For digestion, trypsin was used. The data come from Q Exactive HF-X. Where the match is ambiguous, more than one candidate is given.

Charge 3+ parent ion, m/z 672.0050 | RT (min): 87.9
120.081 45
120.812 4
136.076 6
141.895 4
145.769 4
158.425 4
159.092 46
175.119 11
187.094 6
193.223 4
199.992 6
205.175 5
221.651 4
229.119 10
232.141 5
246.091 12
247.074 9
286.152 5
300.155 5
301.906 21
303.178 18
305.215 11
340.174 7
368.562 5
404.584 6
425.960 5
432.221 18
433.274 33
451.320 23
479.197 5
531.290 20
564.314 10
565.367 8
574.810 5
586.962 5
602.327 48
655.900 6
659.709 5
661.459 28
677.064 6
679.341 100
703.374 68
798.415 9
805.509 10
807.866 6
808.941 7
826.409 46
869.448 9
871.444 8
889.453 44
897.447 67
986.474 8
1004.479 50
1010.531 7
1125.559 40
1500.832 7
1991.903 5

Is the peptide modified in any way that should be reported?
Yes, the peptide is modified: a TMTpro tag on the N-terminus.

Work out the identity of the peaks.
immonium F: 120.08
immonium W: 159.09
y1: 175.12
internal ID: 229.12
y2: 232.14
internal MD: 247.07
y3-NH3: 286.15
internal AID: 300.16
y3: 303.18
tag ion: 305.22
y4: 432.22
b1: 433.27
y5: 531.29
b2: 564.31
y6: 602.33
b3: 679.34
y7: 703.37
a4: 798.42
b4: 826.41
a5: 869.45
y8-H2O: 871.44
y8: 889.45
b5: 897.45
y9-H2O: 986.47
y9: 1004.48
b6: 1010.53
b7: 1125.56

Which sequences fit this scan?
[TMTpro]-QMDFAIDWTAVEAGR - firm, 99%

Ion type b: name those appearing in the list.
b1, b2, b3, b4, b5, b6 and b7.

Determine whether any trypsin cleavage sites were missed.
None.

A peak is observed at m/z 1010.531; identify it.
m/z 1010.531, ion b6, the first 6 residues (QMDFAI), charge 1+.

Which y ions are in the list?
y1, y2, y3, y4, y5, y6, y7, y8 and y9.